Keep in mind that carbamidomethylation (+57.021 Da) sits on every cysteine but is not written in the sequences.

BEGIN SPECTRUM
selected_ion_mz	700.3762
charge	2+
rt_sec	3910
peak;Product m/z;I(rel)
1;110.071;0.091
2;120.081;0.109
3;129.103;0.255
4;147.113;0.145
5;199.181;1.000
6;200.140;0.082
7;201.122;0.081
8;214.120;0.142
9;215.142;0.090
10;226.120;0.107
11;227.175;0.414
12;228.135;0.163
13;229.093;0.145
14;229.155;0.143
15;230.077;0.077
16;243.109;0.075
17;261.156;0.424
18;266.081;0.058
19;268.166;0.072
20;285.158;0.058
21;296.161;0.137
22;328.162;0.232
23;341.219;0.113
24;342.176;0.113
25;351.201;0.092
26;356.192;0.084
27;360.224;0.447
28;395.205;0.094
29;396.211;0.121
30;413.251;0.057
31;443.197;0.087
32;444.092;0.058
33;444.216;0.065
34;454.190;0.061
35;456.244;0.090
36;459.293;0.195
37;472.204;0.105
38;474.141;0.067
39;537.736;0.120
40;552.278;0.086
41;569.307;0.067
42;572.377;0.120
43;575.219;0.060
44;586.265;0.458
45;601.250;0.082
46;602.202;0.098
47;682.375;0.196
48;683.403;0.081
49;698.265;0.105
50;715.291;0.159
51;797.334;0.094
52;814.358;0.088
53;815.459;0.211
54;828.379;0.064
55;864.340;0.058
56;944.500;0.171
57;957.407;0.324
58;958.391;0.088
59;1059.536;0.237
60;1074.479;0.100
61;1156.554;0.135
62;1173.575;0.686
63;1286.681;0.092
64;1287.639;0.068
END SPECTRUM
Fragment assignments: 199.181 [a2] | 1173.575 [y10] | 360.224 [y3] | 261.156 [y2] | 227.175 [b2] | 129.103 [y1-H2O] | 1059.536 [y9] | 815.459 [y7] | 459.293 [y4] | 944.500 [y8] | 228.135 [internal-LN] | 147.113 [y1] | 214.120 [internal-VN] | 1156.554 [y10-NH3] | 572.377 [y5] | 341.219 [b3] | 472.204 [internal-LNDE] | 1286.681 [y11] | 456.244 [b4] | 200.140 [internal-LN-CO] | 683.403 [y6-NH3] | 230.077 [internal-ND] | 828.379 [b7]
Possible sequences:
#1 LLNDEDQLVVNK (confident)
PTMs: none; Chemical formula: C60H102N16O22; Theoretical neutral mass: 1398.7355 Da; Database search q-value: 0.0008; Protein match: Junction plakoglobin a (jupa, Q9PVF7); Residues: 139-150; Taxon: Danio rerio; Observed mass: 1398.738 Da; Order taken from the database: D6-Q7

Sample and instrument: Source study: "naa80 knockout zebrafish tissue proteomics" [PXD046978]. This one is from Danio rerio. Tissue lysis in NP-40 buffer, reduction/alkylation, protein aggregation capture on magnetic beads, trypsin/LysC digestion, C18 desalting; nanoLC 50 cm C18, 195 min gradient, Orbitrap Exploris 480 DDA Top15 HCD. Digest: trypsin. MS instrument: Orbitrap Exploris 480 | fragmentation: HCD.